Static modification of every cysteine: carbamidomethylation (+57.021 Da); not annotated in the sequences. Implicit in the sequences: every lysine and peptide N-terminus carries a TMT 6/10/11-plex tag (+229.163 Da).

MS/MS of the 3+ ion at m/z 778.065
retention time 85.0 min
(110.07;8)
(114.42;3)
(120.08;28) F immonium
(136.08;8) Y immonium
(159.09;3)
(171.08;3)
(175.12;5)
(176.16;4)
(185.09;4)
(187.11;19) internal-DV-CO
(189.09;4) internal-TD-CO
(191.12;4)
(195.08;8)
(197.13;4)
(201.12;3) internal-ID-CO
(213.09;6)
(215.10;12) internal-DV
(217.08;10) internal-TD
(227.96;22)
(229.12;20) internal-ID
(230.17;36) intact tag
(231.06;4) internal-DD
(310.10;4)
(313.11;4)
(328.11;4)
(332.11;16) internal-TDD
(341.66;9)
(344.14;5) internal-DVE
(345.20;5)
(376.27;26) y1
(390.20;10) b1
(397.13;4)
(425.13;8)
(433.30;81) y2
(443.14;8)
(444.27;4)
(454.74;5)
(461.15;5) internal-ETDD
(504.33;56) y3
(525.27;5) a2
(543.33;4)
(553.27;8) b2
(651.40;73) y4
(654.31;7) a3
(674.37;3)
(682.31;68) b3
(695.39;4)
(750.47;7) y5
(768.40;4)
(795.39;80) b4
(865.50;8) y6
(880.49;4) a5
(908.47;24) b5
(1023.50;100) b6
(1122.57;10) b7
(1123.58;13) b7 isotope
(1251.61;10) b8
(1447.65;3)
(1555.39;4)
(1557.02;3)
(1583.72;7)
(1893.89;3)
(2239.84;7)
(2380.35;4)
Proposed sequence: CYEIIDVETDDVFAGK
P(correct): 0.99
PTMs: only the fixed ones | Elemental formula: C98[13C]8H164N20[15N]2O34S | Bond coverage: 14 of 15 | Protein: Serine/threonine-protein kinase polo (polo, P52304) | Protein's organism: Drosophila melanogaster | Order taken from the database: T9-D10

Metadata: The sample is from Drosophila melanogaster. Sample conditions: material: embryos; time: 18-24 h after egg laying; extract: anti-HA immunoprecipitation; mixed conditions: BRWD3-HA IP and Oregon-R control IP, 3 replicates each. Digestion was done with trypsin. The measurements used Orbitrap Fusion as the mass spectrometer and HCD for fragmentation.